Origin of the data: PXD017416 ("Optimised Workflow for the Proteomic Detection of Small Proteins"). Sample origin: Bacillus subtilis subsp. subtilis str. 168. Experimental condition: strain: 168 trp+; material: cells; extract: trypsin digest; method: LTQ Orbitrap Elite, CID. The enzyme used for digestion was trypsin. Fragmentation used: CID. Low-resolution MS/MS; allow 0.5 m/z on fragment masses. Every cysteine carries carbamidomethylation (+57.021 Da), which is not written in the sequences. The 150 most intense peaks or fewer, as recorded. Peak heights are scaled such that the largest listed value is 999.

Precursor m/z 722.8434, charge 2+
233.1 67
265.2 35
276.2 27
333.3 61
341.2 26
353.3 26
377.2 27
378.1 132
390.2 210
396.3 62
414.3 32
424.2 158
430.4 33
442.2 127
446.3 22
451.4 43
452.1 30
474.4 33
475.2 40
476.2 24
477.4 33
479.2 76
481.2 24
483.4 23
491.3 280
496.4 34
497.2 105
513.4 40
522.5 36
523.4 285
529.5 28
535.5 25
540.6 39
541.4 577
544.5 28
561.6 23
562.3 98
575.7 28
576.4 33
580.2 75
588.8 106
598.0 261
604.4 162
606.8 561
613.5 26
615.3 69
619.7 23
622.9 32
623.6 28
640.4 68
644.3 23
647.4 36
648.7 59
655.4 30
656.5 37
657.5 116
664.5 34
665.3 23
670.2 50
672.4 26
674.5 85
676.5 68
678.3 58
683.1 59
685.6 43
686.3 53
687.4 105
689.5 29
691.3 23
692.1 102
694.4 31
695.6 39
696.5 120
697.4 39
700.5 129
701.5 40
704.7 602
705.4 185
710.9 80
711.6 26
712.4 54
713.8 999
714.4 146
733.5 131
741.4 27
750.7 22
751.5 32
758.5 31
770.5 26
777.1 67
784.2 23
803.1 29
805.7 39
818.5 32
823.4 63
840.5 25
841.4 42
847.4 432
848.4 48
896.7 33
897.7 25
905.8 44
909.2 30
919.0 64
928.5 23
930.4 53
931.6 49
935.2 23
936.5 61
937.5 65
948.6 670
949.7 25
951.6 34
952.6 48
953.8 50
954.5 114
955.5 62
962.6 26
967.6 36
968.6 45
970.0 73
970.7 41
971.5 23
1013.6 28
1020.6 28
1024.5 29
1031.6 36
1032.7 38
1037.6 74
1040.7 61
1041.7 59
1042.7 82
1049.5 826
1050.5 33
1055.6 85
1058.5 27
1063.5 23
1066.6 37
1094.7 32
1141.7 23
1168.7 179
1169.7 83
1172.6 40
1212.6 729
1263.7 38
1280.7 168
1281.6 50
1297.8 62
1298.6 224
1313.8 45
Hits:
- MTYTTNELTGWK (confidence 99%)
Modified residues: none
Monoisotopic mass: 1443.6704 Da
Precursor mass error: +1.3 ppm
Explained intensity: 51%
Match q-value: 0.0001
Protein match: Methyl-accepting chemotaxis protein McpB (mcpB, P39215)
Neutral mass: 1443.672 Da
Order not shown by the fragments: none
Ion assignments:
| m/z | ion |
|---|---|
| 713.8 | prec-H2O^2 |
| 1049.5 | y9 |
| 1212.6 | y10 |
| 948.6 | y8 |
| 606.8 | y10^2 |
| 847.4 | y7 |
| 491.3 | y4 |
| 598.0 | y10-H2O^2 |
| 1298.6 | b11 |
| 390.2 | y3 |
| 1280.7 | b11-H2O |
| 604.4 | y5 |
| 424.2 | y7^2 |
| 378.1 | b3-H2O |
| 733.5 | y6 |
| 657.5 | y11^2 |
| 954.5 | b8 |
| 497.2 | b4 |
| 1055.6 | b9 |
| 479.2 | b4-H2O |
| 580.2 | b5-H2O |
| 233.1 | b2 |
| 823.4 | b7-H2O |
| 955.5 | b8 iso1 |
| 396.3 | b3 |
| 333.3 | y2 |
| 936.5 | b8-H2O |
| 712.4 | b6 |
| 848.4 | y7 iso1 |
| 841.4 | b7 |
| 1050.5 | y9 iso1 |
| 949.7 | y8 iso1 |